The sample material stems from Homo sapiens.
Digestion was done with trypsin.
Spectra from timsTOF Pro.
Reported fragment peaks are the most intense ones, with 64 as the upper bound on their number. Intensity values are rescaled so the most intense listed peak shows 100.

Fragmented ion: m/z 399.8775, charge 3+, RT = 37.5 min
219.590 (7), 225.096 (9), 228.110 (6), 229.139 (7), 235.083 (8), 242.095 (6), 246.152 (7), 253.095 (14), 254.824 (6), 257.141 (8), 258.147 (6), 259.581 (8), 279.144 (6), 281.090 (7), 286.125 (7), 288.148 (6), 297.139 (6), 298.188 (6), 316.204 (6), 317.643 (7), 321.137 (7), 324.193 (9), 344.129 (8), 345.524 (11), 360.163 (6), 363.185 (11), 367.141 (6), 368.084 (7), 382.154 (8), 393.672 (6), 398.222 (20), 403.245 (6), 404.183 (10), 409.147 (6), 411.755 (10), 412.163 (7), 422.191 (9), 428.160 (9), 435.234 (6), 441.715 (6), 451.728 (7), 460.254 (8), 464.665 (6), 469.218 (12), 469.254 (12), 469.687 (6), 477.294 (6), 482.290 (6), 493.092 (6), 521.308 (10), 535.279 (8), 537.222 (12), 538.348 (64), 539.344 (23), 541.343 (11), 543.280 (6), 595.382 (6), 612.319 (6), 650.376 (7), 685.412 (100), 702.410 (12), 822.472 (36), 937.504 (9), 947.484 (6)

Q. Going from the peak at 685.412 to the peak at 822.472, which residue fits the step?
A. The peaks are 137.060 apart, matching histidine (H) with residue mass 137.059.

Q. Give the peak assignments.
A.
- 345.524: y8+++
- 398.222: int. FHL
- 422.191: int. HFH
- 460.254: y7-H2O++
- 469.254: y7++
- 535.279: int. HFHL
- 537.222: int. DHFH
- 538.348: y4
- 685.412: y5
- 822.472: y6
- 937.504: y7

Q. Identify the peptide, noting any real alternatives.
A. YPDHFHLLR [95%]